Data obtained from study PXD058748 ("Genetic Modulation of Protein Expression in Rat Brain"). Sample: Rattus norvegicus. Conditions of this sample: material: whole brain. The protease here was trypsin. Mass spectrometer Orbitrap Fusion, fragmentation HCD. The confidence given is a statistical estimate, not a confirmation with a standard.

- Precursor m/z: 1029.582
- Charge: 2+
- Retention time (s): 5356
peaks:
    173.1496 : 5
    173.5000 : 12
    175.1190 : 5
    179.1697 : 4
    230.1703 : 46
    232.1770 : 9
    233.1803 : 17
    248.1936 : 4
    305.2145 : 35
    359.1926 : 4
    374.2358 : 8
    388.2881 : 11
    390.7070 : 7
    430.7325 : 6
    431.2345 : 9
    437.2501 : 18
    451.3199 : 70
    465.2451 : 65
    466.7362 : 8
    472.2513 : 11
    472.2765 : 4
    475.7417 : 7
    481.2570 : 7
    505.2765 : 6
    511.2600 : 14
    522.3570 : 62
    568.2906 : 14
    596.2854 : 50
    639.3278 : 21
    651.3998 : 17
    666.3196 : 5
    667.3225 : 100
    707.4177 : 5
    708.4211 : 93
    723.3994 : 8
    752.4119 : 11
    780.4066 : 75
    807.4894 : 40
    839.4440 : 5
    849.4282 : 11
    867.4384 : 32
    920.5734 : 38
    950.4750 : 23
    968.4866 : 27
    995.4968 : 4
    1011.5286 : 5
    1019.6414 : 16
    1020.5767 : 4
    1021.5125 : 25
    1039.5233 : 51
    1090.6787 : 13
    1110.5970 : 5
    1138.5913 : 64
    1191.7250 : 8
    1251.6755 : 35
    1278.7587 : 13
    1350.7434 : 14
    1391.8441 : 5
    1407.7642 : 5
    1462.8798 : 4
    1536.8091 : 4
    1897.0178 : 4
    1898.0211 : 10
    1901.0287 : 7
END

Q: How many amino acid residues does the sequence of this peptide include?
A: Length: 14 residues.

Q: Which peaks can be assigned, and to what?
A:
451.3199 y(1) +K(+304.21)
522.3570 y(2) +A
651.3998 y(3) +E
708.4211 y(4) +G
807.4894 y(5) +V
920.5734 y(6) +L
1019.6414 y(7) +V
1090.6787 y(8) +A
1191.7250 y(9) +T
1278.7587 y(10) +S
1391.8441 y(11) +L
1462.8798 y(12) +A
465.2451 b(1) +(+304.21)-C(+57.02)
596.2854 b(2) +M
667.3225 b(3) +A
780.4066 b(4) +L
867.4384 b(5) +S
968.4866 b(6) +T
1039.5233 b(7) +A
1138.5913 b(8) +V
1251.6755 b(9) +L
1350.7434 b(10) +V
1407.7642 b(11) +G
1536.8091 b(12) +E
849.4282 b(5)-18
950.4750 b(6)-18
1021.5125 b(7)-18
437.2501 a(1)
568.2906 a(2)
639.3278 a(3)
752.4119 a(4)
839.4440 a(5)
1011.5286 a(7)
1110.5970 a(8)
1020.5767 precursor-18(2+)
359.1926 internal STAV
305.2145 tag ion

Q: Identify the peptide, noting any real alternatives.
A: (+304.21)-C(+57.02)MALSTAVLVGEAK(+304.21)
Est. probability: 0.99
Could also be: none

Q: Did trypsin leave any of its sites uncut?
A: Count: 0.

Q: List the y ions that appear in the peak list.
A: y1, y2, y3, y4, y5, y6, y7, y8, y9, y10, y11 and y12.